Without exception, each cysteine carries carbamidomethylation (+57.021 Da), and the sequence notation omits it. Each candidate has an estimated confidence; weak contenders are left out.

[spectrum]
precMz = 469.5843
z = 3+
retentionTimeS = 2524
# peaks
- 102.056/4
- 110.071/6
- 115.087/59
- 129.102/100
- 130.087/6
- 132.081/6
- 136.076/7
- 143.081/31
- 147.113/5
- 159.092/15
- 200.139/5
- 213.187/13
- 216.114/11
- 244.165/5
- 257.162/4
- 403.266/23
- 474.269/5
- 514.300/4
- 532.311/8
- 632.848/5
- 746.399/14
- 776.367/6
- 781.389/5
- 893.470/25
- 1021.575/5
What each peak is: [(147.113, "y1 +K"), (403.266, "y4 +GAK"), (532.311, "y5 +E"), (746.399, "y7 +DV"), (893.470, "y8 +F"), (1021.575, "y9 +K"), (632.848, "y11++ +GW"), (143.081, "b2 +AA"), (776.367, "b7"), (129.102, "y1-H2O"), (130.087, "y1-NH3"), (514.300, "y5-H2O"), (115.087, "a2"), (200.139, "int AK"), (257.162, "int GAK"), (102.056, "imm(E)"), (159.092, "imm(W)")]
Proposed peptide: AAGWKFDVEGAKK
Match probability: 99%
Modifications: none
Chemical formula: C65H99N17O18
Theoretical neutral mass: 1405.7354 Da
Intensity explained: 85%
Measured neutral mass: 1405.731 Da

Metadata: Sample from Microbacterium sp. Sample conditions: strain: Viu2A. Cleaved with trypsin. MS used: Q Exactive HF.